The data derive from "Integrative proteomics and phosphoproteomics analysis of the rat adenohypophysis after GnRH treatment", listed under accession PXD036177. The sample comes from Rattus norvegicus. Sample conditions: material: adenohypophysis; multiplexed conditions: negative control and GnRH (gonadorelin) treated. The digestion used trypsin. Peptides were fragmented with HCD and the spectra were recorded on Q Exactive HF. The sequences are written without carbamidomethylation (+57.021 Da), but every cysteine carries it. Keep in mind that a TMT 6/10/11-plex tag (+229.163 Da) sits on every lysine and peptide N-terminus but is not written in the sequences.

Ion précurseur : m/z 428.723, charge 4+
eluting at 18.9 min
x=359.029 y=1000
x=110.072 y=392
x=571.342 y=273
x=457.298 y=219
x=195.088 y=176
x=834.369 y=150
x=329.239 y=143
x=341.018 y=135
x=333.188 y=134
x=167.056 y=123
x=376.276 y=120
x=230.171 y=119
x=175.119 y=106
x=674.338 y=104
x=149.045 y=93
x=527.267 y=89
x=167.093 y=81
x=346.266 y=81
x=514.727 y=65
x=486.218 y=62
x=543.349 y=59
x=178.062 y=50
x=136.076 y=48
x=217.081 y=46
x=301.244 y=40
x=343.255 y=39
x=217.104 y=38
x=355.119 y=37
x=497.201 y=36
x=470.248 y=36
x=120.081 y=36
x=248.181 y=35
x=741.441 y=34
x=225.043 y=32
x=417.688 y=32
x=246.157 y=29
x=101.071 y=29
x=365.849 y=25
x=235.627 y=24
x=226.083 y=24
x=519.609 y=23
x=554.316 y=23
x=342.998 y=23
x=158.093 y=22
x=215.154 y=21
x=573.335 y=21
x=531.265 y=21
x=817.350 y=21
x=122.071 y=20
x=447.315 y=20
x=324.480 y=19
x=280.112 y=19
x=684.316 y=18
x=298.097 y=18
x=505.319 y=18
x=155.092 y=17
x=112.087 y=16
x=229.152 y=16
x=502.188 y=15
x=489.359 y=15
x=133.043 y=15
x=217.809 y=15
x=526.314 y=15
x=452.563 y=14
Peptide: VQNIGHCFGHSAR
Confidence: firm, 99%
Modifications: only the fixed ones; Calculated monoisotopic mass: 1710.8575 Da; Bond coverage: 12 of 12; Protein: tRNA (34-2'-O)-methyltransferase regulator WDR6 (Wdr6, Q5XFW6); Species: Rattus norvegicus; Neutral mass: 1710.863 Da
Peak annotations:
175.119 → y1
246.157 → y2
333.188 → y3
470.248 → y4
235.627 → y4++
527.267 → y5
674.338 → y6
834.369 → y7
417.688 → y7++
486.218 → y8++
324.480 → y8+++
514.727 → y9++
329.239 → b1
457.298 → b2
571.342 → b3
741.441 → b5
158.093 → y1-NH3
817.350 → y7-NH3
554.316 → b3-NH3
301.244 → a1
543.349 → a3
167.093 → int GH-CO
195.088 → int GH
298.097 → int HC
355.119 → int GHC
502.188 → int GHCF
101.071 → imm. Q
110.072 → imm. H
112.087 → imm. R-NH3
120.081 → imm. F
133.043 → imm. C(cam)
230.171 → tag ion